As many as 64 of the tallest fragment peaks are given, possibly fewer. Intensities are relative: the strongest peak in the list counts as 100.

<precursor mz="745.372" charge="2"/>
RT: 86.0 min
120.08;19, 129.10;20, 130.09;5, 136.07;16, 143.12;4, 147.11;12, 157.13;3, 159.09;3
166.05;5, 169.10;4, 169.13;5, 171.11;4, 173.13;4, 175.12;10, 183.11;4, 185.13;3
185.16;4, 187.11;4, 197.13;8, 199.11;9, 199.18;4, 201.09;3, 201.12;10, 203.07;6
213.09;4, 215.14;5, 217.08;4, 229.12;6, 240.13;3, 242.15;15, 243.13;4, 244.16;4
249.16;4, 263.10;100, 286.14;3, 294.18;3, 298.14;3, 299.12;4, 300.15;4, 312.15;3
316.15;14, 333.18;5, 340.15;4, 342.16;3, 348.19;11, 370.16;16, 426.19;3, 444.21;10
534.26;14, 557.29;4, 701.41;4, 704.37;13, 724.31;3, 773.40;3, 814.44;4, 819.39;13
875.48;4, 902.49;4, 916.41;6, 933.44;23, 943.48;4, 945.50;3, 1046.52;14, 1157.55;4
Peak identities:
m/z 933.44: y9
m/z 129.10: y1-H2O
m/z 316.15: b3
m/z 1046.52: y10
m/z 534.26: y5
m/z 704.37: y7
m/z 819.39: y8
m/z 147.11: y1
m/z 348.19: y4
m/z 444.21: b4
m/z 203.07: b2
m/z 916.41: y9-NH3
m/z 130.09: y1-NH3
m/z 1157.55: y11-NH3
m/z 557.29: b5
m/z 159.09: immonium W
m/z 426.19: b4-H2O
m/z 286.14: internal-DGI
m/z 298.14: b3-H2O
First choice: SDLQINDGIWGGSK
How sure: 90%
Not ruled out: -
Mods: none
Chemical formula: C64H100N18O23
Order taken from the database: S1-D2, G8-I9, G11-S13

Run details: Cleaved with trypsin. Setup: Q Exactive Plus, HCD.